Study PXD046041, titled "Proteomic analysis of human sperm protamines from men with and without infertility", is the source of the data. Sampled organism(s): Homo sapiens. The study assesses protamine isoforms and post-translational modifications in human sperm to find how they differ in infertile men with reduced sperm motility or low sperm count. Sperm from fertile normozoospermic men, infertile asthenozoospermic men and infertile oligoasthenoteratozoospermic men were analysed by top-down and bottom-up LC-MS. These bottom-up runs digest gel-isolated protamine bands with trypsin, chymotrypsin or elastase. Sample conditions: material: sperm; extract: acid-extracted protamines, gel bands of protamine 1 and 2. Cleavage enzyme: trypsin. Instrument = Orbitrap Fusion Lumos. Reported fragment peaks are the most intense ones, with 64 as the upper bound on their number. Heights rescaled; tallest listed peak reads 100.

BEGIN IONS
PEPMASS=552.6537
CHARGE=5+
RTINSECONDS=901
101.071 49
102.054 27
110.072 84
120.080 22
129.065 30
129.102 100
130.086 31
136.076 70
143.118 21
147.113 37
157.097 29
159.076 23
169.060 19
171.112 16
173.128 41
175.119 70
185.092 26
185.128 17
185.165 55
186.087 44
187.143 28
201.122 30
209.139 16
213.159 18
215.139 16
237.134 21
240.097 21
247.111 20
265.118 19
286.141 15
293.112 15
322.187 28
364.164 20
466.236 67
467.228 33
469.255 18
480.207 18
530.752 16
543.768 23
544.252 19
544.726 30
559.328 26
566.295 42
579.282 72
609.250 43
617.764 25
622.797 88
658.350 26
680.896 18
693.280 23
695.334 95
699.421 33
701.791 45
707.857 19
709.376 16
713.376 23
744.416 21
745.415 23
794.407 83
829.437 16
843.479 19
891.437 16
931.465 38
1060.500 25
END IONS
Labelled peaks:
* 175.12 = y_1
* 467.23 = y_3
* 566.30 = y_4
* 695.33 = y_5
* 794.41 = y_6
* 931.47 = y_7
* 466.24 = y_7²⁺
* 1060.50 = y_8
* 530.75 = y_8²⁺
* 579.28 = y_9²⁺
* 622.80 = y_10²⁺
* 707.86 = y_12²⁺
* 186.09 = b_2
* 480.21 = b_9²⁺
* 544.73 = b_10²⁺
* 609.25 = b_11²⁺
* 701.79 = b_13²⁺
* 169.06 = b_2-NH3
* 693.28 = b_13-NH3²⁺
* 143.12 = int(GL-CO)
* 157.10 = int(SP-CO)
* 171.11 = int(GL)
* 173.13 = int(LS-CO)
* 185.09 = int(SP)
* 201.12 = int(LS)
* 209.14 = int(HV-CO)
* 237.13 = int(HV)
* 265.12 = int(YE-CO)
* 293.11 = int(YE)
* 364.16 = int(PEH)
* 101.07 = imm Q
* 102.05 = imm E
* 110.07 = imm H
* 136.08 = imm Y
Sequence: GQEQGHHGQEEQGLSPEHVEVYER (confident)
Molecular formula: C115H171N37O43
Calculated mass: 2758.2331 Da
Share of listed intensity explained: 63%
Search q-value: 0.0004
Protein's organism: Homo sapiens
Observed mass: 2758.232 Da
Cleavage: one end was not made by the enzyme
Residues the ladder does not order: G1-Q2, E3-Q9, Y22-E23